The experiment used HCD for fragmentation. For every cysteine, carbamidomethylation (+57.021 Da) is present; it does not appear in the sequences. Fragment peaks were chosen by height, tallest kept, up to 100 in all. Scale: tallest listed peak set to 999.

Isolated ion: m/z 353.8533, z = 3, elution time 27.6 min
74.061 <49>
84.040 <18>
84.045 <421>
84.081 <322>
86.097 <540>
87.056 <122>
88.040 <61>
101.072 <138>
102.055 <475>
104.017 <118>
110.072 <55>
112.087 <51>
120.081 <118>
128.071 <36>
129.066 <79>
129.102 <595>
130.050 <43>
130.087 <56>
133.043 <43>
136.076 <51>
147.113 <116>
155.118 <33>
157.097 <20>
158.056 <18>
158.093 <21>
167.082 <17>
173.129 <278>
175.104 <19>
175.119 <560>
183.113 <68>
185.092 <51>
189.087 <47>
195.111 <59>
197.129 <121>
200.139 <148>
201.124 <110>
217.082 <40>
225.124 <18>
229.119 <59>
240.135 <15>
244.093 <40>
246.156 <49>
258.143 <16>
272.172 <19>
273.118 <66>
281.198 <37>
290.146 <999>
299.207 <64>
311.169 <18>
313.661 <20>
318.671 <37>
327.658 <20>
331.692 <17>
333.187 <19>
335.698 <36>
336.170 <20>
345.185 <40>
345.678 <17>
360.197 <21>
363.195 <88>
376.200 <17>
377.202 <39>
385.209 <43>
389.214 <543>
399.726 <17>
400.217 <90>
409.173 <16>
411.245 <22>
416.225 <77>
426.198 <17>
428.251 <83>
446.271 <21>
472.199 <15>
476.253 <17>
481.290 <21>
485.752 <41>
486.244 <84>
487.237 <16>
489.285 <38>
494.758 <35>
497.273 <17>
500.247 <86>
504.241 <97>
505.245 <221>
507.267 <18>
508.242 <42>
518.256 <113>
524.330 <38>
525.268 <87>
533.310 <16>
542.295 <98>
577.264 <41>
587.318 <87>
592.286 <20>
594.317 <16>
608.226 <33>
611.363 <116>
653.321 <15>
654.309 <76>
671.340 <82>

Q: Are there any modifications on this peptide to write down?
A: None.

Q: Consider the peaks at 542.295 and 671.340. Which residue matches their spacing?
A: The gap comes to 129.045. The residue that fits is glutamate (E), residue mass 129.043.

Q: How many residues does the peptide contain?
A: 9 residues.

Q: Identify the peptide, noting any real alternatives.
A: AKVENEVDR
Est. probability: 99%

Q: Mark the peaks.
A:
y(2): 290.146
y(1): 175.119
y(3): 389.214
imm. E: 102.055
imm. E-H2O: 84.045
imm. K-NH3: 84.081
b(2): 200.139
imm. N: 87.056
y(4): 518.256
b(5): 542.295
b(5)-NH3: 525.268
y(4)-H2O: 500.247
y(8)-NH3++: 486.244
b(4): 428.251
b(6): 671.340
b(6)-NH3: 654.309
b(2)-NH3: 183.113
y(2)-NH3: 273.118
b(3): 299.207
imm. D: 88.040
y(3)++: 195.111
imm. R-NH3: 112.087
y(8)-H2O++: 485.752
b(3)-H2O: 281.198
y(8)++: 494.758
y(1)-NH3: 158.093
b(6)++: 336.170
b(6)-NH3++: 327.658
b(6)-H2O: 653.321

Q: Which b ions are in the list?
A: b2, b3, b4, b5 and b6.